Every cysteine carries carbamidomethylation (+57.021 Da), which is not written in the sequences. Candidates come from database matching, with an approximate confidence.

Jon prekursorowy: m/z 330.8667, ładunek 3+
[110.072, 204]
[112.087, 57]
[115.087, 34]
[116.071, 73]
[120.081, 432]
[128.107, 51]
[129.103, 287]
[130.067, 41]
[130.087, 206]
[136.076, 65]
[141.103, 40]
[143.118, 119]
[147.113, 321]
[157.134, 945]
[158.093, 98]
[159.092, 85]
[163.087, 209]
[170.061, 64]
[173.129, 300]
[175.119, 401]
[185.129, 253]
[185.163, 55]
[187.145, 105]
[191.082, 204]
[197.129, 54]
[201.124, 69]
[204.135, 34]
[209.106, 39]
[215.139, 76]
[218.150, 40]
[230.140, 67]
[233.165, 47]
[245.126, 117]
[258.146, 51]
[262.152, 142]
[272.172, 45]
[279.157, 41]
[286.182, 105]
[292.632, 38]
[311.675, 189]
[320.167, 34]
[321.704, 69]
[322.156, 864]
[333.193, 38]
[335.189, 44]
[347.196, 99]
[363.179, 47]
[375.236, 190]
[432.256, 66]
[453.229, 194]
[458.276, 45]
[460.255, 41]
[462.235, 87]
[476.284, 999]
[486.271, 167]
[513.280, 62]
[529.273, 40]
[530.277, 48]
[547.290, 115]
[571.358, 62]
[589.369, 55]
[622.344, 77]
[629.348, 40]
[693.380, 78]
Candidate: IALAHT[Dehydrated]NLR
Confidence in the match: 75%
Peaks accounted for:
175.119	y1
622.344	y5
311.675	y5^2
693.380	y6
347.196	y6^2
185.129	b2
158.093	y1-NH3
157.134	a2
110.072	imm(H)
112.087	imm(R-NH3)

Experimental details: The sample was sourced from Bombyx mori. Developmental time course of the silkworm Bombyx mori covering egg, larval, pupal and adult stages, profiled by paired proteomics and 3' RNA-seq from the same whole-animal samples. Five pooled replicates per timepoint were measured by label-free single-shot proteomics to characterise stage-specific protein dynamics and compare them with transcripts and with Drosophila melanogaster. Experimental condition: material: whole animal; time: pupa, day 3 post-pupation; stage: pupa. Cleaved with trypsin. Mass spectrometer: Orbitrap Exploris 480. Fragmentation method: HCD.